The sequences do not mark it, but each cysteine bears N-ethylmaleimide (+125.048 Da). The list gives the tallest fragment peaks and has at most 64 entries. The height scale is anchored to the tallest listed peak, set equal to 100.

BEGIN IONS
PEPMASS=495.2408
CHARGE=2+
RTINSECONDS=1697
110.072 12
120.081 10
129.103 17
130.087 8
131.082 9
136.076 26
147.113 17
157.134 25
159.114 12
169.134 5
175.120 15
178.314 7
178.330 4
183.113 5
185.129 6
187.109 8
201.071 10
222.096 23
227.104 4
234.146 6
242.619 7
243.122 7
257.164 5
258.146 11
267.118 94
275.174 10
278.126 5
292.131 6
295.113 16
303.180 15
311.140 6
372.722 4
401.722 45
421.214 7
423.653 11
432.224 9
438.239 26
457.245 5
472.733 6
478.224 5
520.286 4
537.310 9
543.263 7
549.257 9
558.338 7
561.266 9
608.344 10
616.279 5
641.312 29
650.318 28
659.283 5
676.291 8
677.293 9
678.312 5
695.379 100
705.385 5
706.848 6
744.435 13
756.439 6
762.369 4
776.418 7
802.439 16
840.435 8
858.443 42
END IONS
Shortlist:
#1 MYSAVYQK | high
Formula: C45H68N10O13S; Precursor mass error: -1.8 ppm; Share of listed intensity explained: 47%; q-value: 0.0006; Specificity: one end was not made by the enzyme; Residues whose order the peaks leave open: none
Ions assigned: 147.113 y1, 275.174 y2, 438.239 y3, 537.310 y4, 608.344 y5, 695.379 y6, 858.443 y7, 295.113 b2, 129.103 y1-18, 130.087 y1-17, 257.164 y2-18, 258.146 y2-17, 421.214 y3-17, 520.286 y4-17, 840.435 y7-18, 267.118 a2, 292.131 int(YQ), 136.076 immonium Y

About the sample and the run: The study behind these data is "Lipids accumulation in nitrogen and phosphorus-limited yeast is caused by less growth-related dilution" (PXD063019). The study covers Yarrowia lipolytica and Rhodotorula toruloides. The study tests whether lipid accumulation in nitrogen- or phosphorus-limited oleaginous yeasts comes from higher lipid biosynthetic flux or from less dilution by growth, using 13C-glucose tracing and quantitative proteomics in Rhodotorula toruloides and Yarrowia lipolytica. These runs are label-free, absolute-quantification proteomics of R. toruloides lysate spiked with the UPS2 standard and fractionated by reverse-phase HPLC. Sample details: strain: IFO0880; material: cells; method: label-free data-dependent acquisition, Orbitrap Fusion Lumos. Proteins were proteolysed with trypsin. Fragmentation method: HCD.